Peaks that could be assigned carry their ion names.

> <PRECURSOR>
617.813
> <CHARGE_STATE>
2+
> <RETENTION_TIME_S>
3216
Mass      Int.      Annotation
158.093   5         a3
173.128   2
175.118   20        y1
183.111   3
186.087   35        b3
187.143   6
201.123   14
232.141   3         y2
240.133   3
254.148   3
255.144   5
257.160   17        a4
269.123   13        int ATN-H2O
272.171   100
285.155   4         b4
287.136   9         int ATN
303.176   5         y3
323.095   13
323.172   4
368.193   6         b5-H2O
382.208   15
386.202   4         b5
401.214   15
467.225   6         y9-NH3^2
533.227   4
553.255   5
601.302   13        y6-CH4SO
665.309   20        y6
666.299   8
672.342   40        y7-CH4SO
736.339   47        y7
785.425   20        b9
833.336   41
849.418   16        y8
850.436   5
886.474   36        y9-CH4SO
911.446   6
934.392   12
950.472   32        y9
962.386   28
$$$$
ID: GGAVTIATNM[Oxidation]AGR (0.99)
Monoisotopic mass: 1233.6136 Da
Matched intensity: 55%
Bond coverage: 9 of 12
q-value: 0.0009
Observed mass: 1233.611 Da
Order not fixed by the main ion series: G1-A3, T8-N9

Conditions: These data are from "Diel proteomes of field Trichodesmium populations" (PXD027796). Field populations of the nitrogen-fixing cyanobacterium Trichodesmium were sampled over a diel cycle in the subtropical Atlantic to follow day-night oscillations of the proteome. Colonies were collected in biological triplicate at several time points, and the study asks how photosynthesis and nitrogen fixation can occur together during the day. Hand-picked colonies rinsed in filtered seawater, collected on 0.2 µm filters and flash frozen; SDS protein extraction, tube-gel trypsin digestion; 4 h C18 nanoLC gradient on a Q Exactive HF, MS1 m/z 380-1280, data-dependent acquisition. Recorded for this sample: organism: Trichodesmium; material: colonies of mixed morphology; setting: open ocean surface, subtropical Atlantic; extract: SDS protein extract, tryptic digest. Cleaved with trypsin. MS instrument: Q Exactive HF.